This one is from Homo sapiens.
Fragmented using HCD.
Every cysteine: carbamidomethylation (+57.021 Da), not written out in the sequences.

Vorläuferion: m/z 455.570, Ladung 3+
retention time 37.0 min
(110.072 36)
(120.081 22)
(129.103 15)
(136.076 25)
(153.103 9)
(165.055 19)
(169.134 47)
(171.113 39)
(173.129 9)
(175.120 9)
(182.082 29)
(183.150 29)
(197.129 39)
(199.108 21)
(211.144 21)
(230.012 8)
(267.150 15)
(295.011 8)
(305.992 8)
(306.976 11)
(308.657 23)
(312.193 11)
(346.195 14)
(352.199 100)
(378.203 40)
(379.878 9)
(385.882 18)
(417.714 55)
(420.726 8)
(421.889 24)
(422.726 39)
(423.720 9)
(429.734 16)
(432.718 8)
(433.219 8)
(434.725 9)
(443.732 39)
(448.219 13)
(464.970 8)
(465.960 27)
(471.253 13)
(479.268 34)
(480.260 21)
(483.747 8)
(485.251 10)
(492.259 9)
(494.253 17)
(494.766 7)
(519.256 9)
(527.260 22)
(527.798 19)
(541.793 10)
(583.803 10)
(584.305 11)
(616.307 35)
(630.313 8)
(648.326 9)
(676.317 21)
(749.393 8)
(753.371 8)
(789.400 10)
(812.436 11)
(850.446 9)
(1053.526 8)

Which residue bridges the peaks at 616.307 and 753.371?
The gap amounts to 137.064; the matching residue is histidine (H) at residue mass 137.059.

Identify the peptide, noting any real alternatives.
TPLSAAAHTHPVY [0.99]

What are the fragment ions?
110.072,imm(H)
136.076,imm(Y)
171.113,a2
182.082,y1
199.108,b2
308.657,y5++
312.193,b3
378.203,y3
421.889,y12+++
448.219,y8++
483.747,y9++
485.251,b10-H2O++
494.253,b10++
527.260,y10++
583.803,y11++
584.305,y11++ 13C
616.307,y5
749.393,b8
753.371,y6
850.446,b9
1053.526,y10